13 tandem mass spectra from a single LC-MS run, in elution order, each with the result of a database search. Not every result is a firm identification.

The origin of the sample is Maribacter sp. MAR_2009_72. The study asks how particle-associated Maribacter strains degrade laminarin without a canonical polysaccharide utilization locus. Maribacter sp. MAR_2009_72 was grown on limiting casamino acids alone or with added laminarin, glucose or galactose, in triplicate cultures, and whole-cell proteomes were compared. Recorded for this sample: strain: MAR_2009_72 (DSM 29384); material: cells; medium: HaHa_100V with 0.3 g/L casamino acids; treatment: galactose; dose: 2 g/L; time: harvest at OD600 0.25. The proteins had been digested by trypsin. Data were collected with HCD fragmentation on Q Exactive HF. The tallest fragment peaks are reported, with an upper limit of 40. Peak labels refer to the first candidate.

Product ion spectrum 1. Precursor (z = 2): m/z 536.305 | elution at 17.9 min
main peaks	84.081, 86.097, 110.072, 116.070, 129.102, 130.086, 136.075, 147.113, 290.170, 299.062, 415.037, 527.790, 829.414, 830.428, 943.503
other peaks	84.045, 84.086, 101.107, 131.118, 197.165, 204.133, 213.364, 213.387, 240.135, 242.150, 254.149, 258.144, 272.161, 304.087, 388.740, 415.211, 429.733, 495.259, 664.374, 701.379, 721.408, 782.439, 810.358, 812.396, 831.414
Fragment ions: no assignments
Likeliest peptide: unidentified

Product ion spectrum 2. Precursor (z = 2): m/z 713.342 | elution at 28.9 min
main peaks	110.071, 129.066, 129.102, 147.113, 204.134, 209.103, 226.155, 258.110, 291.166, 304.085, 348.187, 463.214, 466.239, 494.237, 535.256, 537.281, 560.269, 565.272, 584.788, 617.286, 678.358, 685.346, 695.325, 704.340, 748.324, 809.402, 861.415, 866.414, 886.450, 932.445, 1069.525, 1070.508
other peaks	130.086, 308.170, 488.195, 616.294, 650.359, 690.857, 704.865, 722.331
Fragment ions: no assignments
Likeliest peptide: no reliable match

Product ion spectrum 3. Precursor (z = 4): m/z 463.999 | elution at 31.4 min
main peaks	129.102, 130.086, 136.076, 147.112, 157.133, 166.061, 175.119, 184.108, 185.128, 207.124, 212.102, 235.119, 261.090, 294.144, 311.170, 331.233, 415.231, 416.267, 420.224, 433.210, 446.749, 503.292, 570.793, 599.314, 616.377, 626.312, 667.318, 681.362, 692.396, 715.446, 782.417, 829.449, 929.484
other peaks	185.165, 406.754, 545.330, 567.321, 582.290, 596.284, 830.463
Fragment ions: no assignments
Likeliest peptide: unidentified

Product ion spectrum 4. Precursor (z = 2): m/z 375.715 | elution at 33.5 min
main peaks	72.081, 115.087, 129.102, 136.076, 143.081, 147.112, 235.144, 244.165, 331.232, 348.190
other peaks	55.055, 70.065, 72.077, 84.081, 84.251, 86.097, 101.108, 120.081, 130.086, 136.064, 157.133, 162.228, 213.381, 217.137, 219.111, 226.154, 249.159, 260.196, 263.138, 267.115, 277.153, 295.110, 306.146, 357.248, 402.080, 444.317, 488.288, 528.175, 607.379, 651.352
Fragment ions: no assignments
Likeliest peptide: no confident match

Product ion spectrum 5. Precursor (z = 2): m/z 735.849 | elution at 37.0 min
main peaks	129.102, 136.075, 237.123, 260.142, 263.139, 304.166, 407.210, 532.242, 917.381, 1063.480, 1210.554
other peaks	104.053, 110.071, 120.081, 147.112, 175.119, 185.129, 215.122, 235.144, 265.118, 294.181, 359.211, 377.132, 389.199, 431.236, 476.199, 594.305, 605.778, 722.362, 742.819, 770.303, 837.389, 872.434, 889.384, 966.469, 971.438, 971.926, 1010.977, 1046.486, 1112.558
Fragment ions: no assignments
Likeliest peptide: no reliable match

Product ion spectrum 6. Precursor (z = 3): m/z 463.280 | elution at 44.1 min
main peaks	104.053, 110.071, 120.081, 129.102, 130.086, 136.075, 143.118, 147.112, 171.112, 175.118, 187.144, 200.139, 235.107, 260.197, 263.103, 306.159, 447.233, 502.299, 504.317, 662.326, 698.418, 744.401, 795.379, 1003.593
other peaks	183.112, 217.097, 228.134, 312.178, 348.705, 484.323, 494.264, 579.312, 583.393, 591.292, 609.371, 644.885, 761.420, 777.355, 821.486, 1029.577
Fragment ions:
147.112	y1 +K
260.197	y2 +I
187.144	y3++ +I
1003.593	y8
502.299	y8++
609.371	y10++ +TL
644.885	y11++ +A
171.112	b2 +VA
129.102	y1-H2O
130.086	y1-NH3
143.118	a2
744.401	internal-PYRDVI
136.075	immonium Y
Likeliest peptide: VATLPYRDVIIK [very likely]
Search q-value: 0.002

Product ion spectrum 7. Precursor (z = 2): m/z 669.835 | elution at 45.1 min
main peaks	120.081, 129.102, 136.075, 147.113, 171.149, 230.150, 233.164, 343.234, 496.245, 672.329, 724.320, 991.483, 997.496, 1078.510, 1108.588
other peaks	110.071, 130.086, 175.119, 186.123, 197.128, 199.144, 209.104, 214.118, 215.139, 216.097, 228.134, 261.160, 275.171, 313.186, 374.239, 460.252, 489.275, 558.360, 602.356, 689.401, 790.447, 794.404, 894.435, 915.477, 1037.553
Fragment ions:
175.119	y1 +R
724.320	y5
894.435	y7 +GL
991.483	y8 +P
496.245	y8++
1078.510	y9 +S
261.160	b2 +FI
233.164	a2
120.081	immonium F
136.075	immonium Y
Likeliest peptide: FISPGLYEQER [likely]

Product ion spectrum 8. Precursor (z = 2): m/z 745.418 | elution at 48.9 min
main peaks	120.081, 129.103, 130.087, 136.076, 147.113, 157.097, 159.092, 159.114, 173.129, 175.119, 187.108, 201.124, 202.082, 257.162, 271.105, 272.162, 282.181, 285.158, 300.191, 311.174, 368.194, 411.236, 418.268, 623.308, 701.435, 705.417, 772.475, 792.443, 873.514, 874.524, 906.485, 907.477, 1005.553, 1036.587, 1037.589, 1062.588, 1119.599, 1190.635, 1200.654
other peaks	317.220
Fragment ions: no assignments
Likeliest peptide: unknown

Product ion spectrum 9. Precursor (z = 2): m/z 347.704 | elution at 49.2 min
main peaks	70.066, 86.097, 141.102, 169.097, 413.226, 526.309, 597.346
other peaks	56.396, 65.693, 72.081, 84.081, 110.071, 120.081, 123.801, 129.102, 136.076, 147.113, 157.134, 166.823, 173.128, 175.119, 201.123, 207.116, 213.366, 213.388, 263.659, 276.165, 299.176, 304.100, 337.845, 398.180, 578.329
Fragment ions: no assignments
Likeliest peptide: unknown

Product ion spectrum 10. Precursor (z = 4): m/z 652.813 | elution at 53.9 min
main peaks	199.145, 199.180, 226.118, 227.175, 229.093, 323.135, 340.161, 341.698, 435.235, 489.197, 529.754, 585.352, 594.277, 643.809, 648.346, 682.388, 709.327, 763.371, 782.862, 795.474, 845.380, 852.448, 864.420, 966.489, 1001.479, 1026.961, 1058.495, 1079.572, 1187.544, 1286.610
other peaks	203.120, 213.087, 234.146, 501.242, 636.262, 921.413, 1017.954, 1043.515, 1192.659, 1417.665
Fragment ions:
435.235	y3 +PYR
648.346	y5 +NV
763.371	y6 +D
864.420	y7 +T
1001.479	y8 +H
501.242	y8++
1058.495	y9 +G
529.754	y9++
1187.544	y10 +E
594.277	y10++
1286.610	y11 +V
643.809	y11++
709.327	y12++ +M
782.862	y13++ +F
1026.961	y17++
199.145	b2 +VV
1043.515	b9
1017.954	y17-H2O++
213.087	internal-PD
229.093	internal-NN
489.197	internal-PDFE
636.262	internal-PDFEF
Likeliest peptide: VVNNKPDFEFMVEGHTDNVPYR with an M+1 precursor [very likely]

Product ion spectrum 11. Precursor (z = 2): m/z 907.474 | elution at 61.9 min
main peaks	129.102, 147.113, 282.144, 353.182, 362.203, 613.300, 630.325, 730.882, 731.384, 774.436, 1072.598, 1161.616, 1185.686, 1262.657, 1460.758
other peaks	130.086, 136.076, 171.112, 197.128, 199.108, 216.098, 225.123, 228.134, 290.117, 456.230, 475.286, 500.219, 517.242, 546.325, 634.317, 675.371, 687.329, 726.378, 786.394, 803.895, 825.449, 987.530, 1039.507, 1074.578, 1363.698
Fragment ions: no assignments
Likeliest peptide: unknown
Seems to contain ions of: SAMLNIIPASTGAAVAVTK (2+), giving y1 147.113, b3 290.117, b5 517.242, b6 630.325, y12 1072.598, y13 1185.686

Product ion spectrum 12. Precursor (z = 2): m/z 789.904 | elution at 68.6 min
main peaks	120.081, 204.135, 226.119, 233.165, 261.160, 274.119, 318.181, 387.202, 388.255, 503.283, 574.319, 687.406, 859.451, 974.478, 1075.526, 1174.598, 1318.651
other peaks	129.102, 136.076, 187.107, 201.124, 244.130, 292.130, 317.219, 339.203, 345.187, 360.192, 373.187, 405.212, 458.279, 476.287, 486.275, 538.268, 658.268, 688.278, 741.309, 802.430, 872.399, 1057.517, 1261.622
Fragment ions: no assignments
Likeliest peptide: no reliable match

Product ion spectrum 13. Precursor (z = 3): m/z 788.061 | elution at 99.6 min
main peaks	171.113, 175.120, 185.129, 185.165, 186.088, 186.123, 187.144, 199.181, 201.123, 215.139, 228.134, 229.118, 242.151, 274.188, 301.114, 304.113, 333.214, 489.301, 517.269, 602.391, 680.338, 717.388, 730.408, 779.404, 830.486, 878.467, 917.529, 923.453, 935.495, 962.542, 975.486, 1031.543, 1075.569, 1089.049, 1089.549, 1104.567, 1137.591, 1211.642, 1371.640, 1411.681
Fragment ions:
175.120	y1 +R
274.188	y2 +V
517.269	y4 +QD
680.338	y5 +Y
779.404	y6 +V
878.467	y7 +V
1211.642	y10 +GYI
185.129	b2 +IA
1371.640	b12
923.453	b16++
1137.591	y9-NH3
301.114	internal-QDG
Likeliest peptide: IAPNIHMMQDGYIVVYQDVR [very likely]
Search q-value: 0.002